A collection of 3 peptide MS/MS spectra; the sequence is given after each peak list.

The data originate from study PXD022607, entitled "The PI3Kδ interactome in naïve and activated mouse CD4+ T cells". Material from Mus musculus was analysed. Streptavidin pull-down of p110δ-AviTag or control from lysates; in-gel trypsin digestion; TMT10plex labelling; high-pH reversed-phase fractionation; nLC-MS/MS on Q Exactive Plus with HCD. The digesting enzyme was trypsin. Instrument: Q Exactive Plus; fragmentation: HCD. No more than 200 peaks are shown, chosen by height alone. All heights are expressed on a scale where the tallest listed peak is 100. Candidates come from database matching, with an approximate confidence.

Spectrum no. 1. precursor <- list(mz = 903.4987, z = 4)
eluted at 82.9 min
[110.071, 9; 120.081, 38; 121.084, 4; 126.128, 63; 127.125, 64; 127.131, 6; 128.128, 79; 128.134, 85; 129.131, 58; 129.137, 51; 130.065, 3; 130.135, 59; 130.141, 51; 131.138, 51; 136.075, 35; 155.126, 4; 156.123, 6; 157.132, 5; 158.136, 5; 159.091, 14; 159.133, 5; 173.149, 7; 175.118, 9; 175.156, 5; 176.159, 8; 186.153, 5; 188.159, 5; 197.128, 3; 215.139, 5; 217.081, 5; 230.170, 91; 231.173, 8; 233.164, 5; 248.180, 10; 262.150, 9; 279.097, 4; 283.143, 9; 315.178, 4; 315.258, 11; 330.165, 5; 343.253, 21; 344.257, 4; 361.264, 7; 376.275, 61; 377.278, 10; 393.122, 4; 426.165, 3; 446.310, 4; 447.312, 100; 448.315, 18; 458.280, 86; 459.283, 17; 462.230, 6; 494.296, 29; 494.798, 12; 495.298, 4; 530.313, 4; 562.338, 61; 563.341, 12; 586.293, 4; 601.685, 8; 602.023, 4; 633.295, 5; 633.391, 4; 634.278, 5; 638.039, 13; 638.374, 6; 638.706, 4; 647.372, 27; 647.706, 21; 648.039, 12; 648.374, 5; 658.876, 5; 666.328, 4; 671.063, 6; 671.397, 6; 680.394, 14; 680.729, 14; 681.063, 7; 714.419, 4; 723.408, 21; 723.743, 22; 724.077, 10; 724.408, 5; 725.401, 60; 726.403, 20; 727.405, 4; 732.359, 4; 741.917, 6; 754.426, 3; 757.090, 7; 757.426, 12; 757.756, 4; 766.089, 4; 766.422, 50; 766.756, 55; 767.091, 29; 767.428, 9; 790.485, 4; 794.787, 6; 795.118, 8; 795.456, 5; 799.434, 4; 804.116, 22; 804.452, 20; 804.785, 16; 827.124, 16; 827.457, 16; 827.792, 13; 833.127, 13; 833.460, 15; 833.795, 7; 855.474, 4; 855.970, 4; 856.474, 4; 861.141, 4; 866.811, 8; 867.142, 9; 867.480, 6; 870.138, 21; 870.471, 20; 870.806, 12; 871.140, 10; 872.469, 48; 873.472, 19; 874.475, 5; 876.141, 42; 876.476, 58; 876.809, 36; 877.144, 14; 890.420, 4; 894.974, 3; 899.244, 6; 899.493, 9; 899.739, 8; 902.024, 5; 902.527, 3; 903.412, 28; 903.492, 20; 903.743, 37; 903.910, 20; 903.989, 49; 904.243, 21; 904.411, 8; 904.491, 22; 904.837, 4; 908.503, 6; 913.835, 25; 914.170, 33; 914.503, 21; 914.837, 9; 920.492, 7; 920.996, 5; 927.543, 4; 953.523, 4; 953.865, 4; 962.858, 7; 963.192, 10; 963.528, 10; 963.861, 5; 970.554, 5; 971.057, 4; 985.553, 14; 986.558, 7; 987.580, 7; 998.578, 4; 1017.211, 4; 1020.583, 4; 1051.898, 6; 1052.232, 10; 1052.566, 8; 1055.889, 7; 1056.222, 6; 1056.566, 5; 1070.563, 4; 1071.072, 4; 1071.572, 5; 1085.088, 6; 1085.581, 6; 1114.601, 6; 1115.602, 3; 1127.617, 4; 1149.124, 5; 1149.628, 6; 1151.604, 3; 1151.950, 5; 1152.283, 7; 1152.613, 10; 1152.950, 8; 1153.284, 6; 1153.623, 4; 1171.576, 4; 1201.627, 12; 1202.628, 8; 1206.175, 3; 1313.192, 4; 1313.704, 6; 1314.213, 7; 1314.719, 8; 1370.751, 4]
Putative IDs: {"(+229.16)-IN(+0.98)GK(+229.16)DSIEK(+229.16)EHVEEISELFYDAK(+229.16)": 0.98}
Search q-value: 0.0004 | Neutral mass: 3609.966 Da | Order not shown by the fragments: G3-D5, S6-E8, K9-E10
Labelled peaks: immonium H = 110.071 | immonium F = 120.081 | immonium F iso1 = 121.084 | tag reporter = 126.128 | tag reporter = 127.125 | tag reporter = 127.131 | tag reporter = 128.128 | tag reporter = 128.134 | tag reporter = 129.131 | tag reporter = 129.137 | tag reporter = 130.135 | tag reporter = 130.141 | tag reporter = 131.138 | immonium Y = 136.075 | int(SE) = 217.081 | cleaved tag = 230.170 | cleaved tag iso1 = 231.173 | int(YD) = 279.097 | a1 = 315.258 | int(SIE) = 330.165 | b1 = 343.253 | b1 iso1 = 344.257 | y1 = 376.275 | y1 iso1 = 377.278 | int(FYD) = 426.165 | y2 = 447.312 | y2 iso1 = 448.315 | b2 = 458.280 | b2 iso1 = 459.283 | b5^2 = 494.296 | b5^2 iso1 = 494.798 | b5^2 iso2 = 495.298 | int(N(+0.98)GK(+229.16)) = 530.313 | y3 = 562.338 | y3 iso1 = 563.341 | b10^3 = 601.685 | b10^3 iso1 = 602.023 | b11^3 = 647.372 | b11^3 iso1 = 647.706 | b11^3 iso2 = 648.039 | b11^3 iso3 = 648.374 | b8^2 = 658.876 | b12^3 = 680.394 | b12^3 iso1 = 680.729 | b12^3 iso2 = 681.063 | b13^3 = 723.408 | b13^3 iso1 = 723.743 | b13^3 iso2 = 724.077 | b13^3 iso3 = 724.408 | y4 = 725.401 | y4 iso1 = 726.403 | y4 iso2 = 727.405 | b14^3 = 766.422 | b14^3 iso1 = 766.756 | b14^3 iso2 = 767.091 | b14^3 iso3 = 767.428 | b15^3 = 804.116 | b15^3 iso1 = 804.452 | b15^3 iso2 = 804.785 | b16^3 = 833.127 | b16^3 iso1 = 833.460 | b16^3 iso2 = 833.795 | y5 = 872.469 | y5 iso1 = 873.472 | y5 iso2 = 874.475 | b17^3 = 876.141 | b17^3 iso1 = 876.476 | b17^3 iso2 = 876.809 | b17^3 iso3 = 877.144 | parent-NH3^4 = 899.244 | parent-NH3^4 iso1 = 899.493 | parent-NH3^4 iso2 = 899.739 | parent^4 = 903.492 | parent^4 iso1 = 903.743 | parent^4 iso2 = 903.989 | parent^4 iso3 = 904.243 | b18^3 = 913.835 | b18^3 iso1 = 914.170 | b18^3 iso2 = 914.503 | b18^3 iso3 = 914.837 | b19^3 = 962.858 | b19^3 iso1 = 963.192 | b19^3 iso2 = 963.528 | b19^3 iso3 = 963.861 | b11^2 = 970.554 | b11^2 iso1 = 971.057 | y6 = 985.553 | y6 iso1 = 986.558 | b5 = 987.580 | b20^3 = 1017.211 | y21^3 = 1051.898 | y21^3 iso1 = 1052.232 | y21^3 iso2 = 1052.566 | y7 = 1114.601 | y7 iso1 = 1115.602 | b14^2 = 1149.124 | b14^2 iso1 = 1149.628 | y8 = 1201.627 | y8 iso1 = 1202.628

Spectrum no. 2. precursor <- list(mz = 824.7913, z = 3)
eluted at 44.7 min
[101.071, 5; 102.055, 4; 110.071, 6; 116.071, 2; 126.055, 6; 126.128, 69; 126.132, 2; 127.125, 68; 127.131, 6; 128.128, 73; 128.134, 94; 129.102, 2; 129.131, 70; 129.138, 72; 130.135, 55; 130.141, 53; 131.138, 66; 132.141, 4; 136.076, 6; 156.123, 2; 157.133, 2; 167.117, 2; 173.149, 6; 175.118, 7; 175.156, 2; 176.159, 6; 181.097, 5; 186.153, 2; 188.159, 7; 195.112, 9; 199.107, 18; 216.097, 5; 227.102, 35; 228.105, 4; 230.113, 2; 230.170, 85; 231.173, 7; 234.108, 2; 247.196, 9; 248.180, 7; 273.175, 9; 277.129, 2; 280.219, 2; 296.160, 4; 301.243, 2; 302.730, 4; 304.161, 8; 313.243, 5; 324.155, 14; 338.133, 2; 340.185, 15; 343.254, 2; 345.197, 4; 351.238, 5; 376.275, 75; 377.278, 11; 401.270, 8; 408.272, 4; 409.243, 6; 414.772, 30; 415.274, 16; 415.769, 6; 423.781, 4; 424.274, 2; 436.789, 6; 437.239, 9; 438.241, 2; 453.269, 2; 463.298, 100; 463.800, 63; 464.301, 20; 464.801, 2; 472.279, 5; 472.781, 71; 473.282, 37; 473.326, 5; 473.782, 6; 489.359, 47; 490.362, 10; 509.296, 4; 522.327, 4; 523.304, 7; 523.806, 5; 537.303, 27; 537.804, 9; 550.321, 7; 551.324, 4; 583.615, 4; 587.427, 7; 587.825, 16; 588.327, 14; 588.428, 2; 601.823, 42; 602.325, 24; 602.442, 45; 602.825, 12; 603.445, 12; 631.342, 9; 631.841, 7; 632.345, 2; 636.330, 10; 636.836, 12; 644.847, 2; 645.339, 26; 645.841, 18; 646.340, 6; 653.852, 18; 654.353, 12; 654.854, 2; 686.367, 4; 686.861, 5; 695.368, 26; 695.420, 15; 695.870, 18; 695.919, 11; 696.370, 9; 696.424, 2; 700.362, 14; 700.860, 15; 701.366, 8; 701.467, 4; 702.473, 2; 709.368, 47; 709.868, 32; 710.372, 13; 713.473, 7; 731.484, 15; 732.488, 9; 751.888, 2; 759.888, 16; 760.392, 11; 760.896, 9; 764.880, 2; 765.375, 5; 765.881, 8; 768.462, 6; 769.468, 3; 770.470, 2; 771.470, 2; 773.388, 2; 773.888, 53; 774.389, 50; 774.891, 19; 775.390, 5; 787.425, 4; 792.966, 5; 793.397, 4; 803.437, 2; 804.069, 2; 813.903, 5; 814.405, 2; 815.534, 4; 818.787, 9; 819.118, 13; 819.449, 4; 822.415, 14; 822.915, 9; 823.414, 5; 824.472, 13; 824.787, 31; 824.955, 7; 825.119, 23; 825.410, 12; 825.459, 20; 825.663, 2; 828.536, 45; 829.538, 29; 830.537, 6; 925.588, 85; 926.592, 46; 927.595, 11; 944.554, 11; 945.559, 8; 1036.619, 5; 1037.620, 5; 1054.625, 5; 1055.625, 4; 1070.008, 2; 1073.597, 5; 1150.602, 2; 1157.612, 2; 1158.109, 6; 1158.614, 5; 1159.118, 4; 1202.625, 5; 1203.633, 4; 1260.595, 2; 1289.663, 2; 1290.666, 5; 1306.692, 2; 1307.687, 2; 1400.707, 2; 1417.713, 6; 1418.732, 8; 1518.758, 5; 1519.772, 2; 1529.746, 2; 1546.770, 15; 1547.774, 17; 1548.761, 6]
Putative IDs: {"(+229.16)-K(+229.16)NQDEESQEPPELLK(+229.16) as its M+1 isotope": 0.99}
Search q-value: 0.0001 | Neutral mass: 2471.352 Da (M+1 peak) | Order not shown by the fragments: Q3-D4
Labelled peaks: immonium Q = 101.071 | immonium E = 102.055 | tag reporter = 126.128 | tag reporter = 126.132 | tag reporter = 127.125 | tag reporter = 127.131 | tag reporter = 128.128 | tag reporter = 128.134 | tag reporter = 129.131 | tag reporter = 129.138 | tag reporter = 130.135 | tag reporter = 130.141 | tag reporter = 131.138 | tag reporter iso1 = 132.141 | int(PP-CO) = 167.117 | int(PP) = 195.112 | int(EP-CO) = 199.107 | int(SQ) = 216.097 | int(EP) = 227.102 | int(EP) iso1 = 228.105 | cleaved tag = 230.170 | cleaved tag iso1 = 231.173 | int(EPP) = 324.155 | int(PEL) = 340.185 | b2^2 = 351.238 | y1 = 376.275 | y1 iso1 = 377.278 | y5^2 = 414.772 | y5^2 iso1 = 415.274 | int(PPEL) = 437.239 | int(PPEL) iso1 = 438.241 | int(PELL) = 453.269 | y6^2 = 463.298 | y6^2 iso1 = 463.800 | y6^2 iso2 = 464.301 | y6^2 iso3 = 464.801 | b4^2 = 472.781 | b4^2 iso1 = 473.282 | b4^2 iso2 = 473.782 | y2 = 489.359 | y2 iso1 = 490.362 | b5^2 = 537.303 | b5^2 iso1 = 537.804 | int(PPELL) = 550.321 | int(PPELL) iso1 = 551.324 | b1 = 587.427 | b1 iso1 = 588.428 | b6^2 = 601.823 | b6^2 iso1 = 602.325 | y3 = 602.442 | b6^2 iso2 = 602.825 | y3 iso1 = 603.445 | b7-H2O^2 = 636.330 | b7-H2O^2 iso1 = 636.836 | b7^2 = 645.339 | b7^2 iso1 = 645.841 | b7^2 iso2 = 646.340 | b8-H2O^2 = 700.362 | b8-NH3^2 = 700.860 | b8-NH3^2 iso1 = 701.366 | b2 = 701.467 | b2 iso1 = 702.473 | b8^2 = 709.368 | b8^2 iso1 = 709.868 | b8^2 iso2 = 710.372 | y4-H2O = 713.473 | y4 = 731.484 | y4 iso1 = 732.488 | b9-H2O^2 = 764.880 | b9-NH3^2 = 765.375 | b9-NH3^2 iso1 = 765.881 | b9^2 = 773.888 | b9^2 iso1 = 774.389 | b9^2 iso2 = 774.891 | b9^2 iso3 = 775.390 | b10-NH3^2 = 813.903 | b10-NH3^2 iso1 = 814.405 | parent-NH3^3 = 818.787 | parent-NH3^3 iso1 = 819.118 | parent-NH3^3 iso2 = 819.449 | b10^2 = 822.415 | b10^2 iso1 = 822.915 | b10^2 iso2 = 823.414 | y5 = 828.536 | y5 iso1 = 829.538 | y5 iso2 = 830.537 | y6 = 925.588 | y6 iso1 = 926.592 | y6 iso2 = 927.595 | b4 = 944.554 | b4 iso1 = 945.559 | y7-H2O = 1036.619 | y7-H2O iso1 = 1037.620 | y7 = 1054.625 | y7 iso1 = 1055.625 | b5 = 1073.597 | b7 = 1289.663 | b7 iso1 = 1290.666 | b8-NH3 = 1400.707 | b9-NH3 = 1529.746 | b9 = 1546.770 | b9 iso1 = 1547.774

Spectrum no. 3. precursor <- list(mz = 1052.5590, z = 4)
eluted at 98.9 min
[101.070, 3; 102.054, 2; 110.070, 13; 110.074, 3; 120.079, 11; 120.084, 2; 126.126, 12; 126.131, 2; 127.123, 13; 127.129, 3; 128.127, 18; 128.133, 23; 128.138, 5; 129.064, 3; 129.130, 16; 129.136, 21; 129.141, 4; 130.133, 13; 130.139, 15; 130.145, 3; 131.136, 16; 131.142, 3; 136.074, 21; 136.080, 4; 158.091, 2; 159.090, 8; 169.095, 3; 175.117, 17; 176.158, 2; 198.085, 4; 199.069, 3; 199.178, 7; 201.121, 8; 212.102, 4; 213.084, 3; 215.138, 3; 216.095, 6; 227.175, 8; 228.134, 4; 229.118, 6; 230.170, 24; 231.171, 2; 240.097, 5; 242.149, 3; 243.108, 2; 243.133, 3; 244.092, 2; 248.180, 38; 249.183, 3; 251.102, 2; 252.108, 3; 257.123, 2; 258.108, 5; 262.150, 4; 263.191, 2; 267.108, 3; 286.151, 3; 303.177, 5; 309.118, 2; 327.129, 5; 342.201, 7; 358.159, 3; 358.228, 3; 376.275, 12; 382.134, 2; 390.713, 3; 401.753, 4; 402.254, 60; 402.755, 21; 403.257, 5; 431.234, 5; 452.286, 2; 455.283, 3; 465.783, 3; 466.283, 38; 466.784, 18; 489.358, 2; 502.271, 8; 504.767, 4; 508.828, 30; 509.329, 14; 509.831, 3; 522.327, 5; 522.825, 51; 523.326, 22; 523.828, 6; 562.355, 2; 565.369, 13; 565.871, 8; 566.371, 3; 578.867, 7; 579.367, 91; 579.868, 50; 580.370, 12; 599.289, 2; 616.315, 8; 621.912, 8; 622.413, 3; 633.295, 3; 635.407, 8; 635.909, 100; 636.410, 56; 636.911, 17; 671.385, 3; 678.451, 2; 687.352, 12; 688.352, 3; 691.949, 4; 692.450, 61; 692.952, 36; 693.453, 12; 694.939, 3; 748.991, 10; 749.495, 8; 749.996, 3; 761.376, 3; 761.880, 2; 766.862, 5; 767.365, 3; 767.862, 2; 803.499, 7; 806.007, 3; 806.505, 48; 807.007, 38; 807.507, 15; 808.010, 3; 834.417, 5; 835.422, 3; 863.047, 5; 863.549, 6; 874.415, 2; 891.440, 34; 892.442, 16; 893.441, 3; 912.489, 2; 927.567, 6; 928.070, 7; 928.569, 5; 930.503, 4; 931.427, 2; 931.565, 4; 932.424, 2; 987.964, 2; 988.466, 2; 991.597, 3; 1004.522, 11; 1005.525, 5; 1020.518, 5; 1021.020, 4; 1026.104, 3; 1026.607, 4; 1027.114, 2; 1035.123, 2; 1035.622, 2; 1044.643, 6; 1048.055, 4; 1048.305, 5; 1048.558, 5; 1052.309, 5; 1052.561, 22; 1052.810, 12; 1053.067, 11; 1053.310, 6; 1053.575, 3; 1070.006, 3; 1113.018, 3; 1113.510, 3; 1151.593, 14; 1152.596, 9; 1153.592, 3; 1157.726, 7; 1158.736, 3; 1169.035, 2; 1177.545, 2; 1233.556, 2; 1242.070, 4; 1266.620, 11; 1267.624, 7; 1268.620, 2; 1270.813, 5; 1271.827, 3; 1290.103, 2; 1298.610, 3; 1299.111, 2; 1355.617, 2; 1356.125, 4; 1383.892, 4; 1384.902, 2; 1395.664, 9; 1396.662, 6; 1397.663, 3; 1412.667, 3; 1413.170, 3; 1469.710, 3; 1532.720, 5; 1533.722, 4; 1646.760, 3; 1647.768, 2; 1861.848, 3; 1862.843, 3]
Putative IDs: {"(+229.16)-TK(+229.16)DQILLLIDIEQSYINTNHEDFIGFANAQQR as its M+1 isotope": 0.95}
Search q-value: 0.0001 | Neutral mass: 4206.207 Da (M+1 peak) | Order not shown by the fragments: T1-D3
Labelled peaks: immonium Q = 101.070 | immonium E = 102.054 | immonium H = 110.070 | immonium F = 120.079 | tag reporter = 126.126 | tag reporter = 126.131 | tag reporter = 127.123 | tag reporter = 127.129 | tag reporter = 128.127 | tag reporter = 128.133 | tag reporter = 128.138 | tag reporter = 129.130 | tag reporter = 129.136 | tag reporter = 129.141 | tag reporter = 130.133 | tag reporter = 130.139 | tag reporter = 130.145 | tag reporter = 131.136 | tag reporter = 131.142 | immonium Y = 136.074 | y1-NH3 = 158.091 | y1 = 175.117 | int(QS-H2O) = 198.085 | int(IL-CO) = 199.178 | int(ID-CO) = 201.121 | int(IE-CO) = 215.138 | int(QS) = 216.095 | int(IL) = 227.175 | int(IN) = 228.134 | int(ID) = 229.118 | cleaved tag = 230.170 | cleaved tag iso1 = 231.171 | int(EQ-H2O) = 240.097 | int(QI) = 242.149 | int(IE) = 243.133 | int(DQ) = 244.092 | int(SY) = 251.102 | int(NH) = 252.108 | int(QQ) = 257.123 | int(EQ) = 258.108 | int(HE) = 267.108 | y2-NH3 = 286.151 | y2 = 303.177 | int(LID) = 342.201 | int(DIE) = 358.159 | int(HED) = 382.134 | b3^2 = 402.254 | b3^2 iso1 = 402.755 | b3^2 iso2 = 403.257 | y3 = 431.234 | int(LLID) = 455.283 | b4^2 = 466.283 | b4^2 iso1 = 466.784 | y4 = 502.271 | b5^2 = 522.825 | b5^2 iso1 = 523.326 | b5^2 iso2 = 523.828 | b6^2 = 579.367 | b6^2 iso1 = 579.868 | b6^2 iso2 = 580.370 | y5-NH3 = 599.289 | y5 = 616.315 | b7^2 = 635.909 | b7^2 iso1 = 636.410 | b7^2 iso2 = 636.911 | y6 = 687.352 | y6 iso1 = 688.352 | b8^2 = 692.450 | b8^2 iso1 = 692.952 | b8^2 iso2 = 693.453 | b9^2 = 748.991 | b9^2 iso1 = 749.495 | b9^2 iso2 = 749.996 | y13^2 = 766.862 | y13^2 iso1 = 767.365 | y13^2 iso2 = 767.862 | b3 = 803.499 | b10^2 = 806.505 | b10^2 iso1 = 807.007 | b10^2 iso2 = 807.507 | b10^2 iso3 = 808.010 | y7 = 834.417 | y7 iso1 = 835.422 | b11^2 = 863.047 | b11^2 iso1 = 863.549 | y15^2 = 874.415 | y8 = 891.440 | y8 iso1 = 892.442 | y8 iso2 = 893.441 | b12^2 = 927.567 | b12^2 iso1 = 928.070 | b12^2 iso2 = 928.569 | y16^2 = 931.427 | b4 = 931.565 | y17^2 = 987.964 | y17^2 iso1 = 988.466 | b13^2 = 991.597 | y9 = 1004.522 | y9 iso1 = 1005.525 | b14-H2O^2 = 1026.104 | b14-H2O^2 iso1 = 1026.607 | b14-H2O^2 iso2 = 1027.114 | b14^2 = 1035.123 | b14^2 iso1 = 1035.622 | b5 = 1044.643 | parent-NH3^4 = 1048.055 | parent-NH3^4 iso1 = 1048.305 | parent-NH3^4 iso2 = 1048.558 | parent^4 = 1052.309 | parent^4 iso1 = 1052.561 | parent^4 iso2 = 1052.810 | parent^4 iso3 = 1053.067 | y19^2 = 1113.018 | y10 = 1151.593 | y10 iso1 = 1152.596 | y10 iso2 = 1153.592 | b6 = 1157.726 | b6 iso1 = 1158.736 | y11 = 1266.620 | y11 iso1 = 1267.624 | y11 iso2 = 1268.620 | b7 = 1270.813 | b7 iso1 = 1271.827 | y23^2 = 1355.617 | y23^2 iso1 = 1356.125 | b8 = 1383.892 | b8 iso1 = 1384.902 | y12 = 1395.664 | y12 iso1 = 1396.662 | y12 iso2 = 1397.663 | y13 = 1532.720 | y13 iso1 = 1533.722 | y14 = 1646.760 | y14 iso1 = 1647.768 | y16 = 1861.848 | y16 iso1 = 1862.843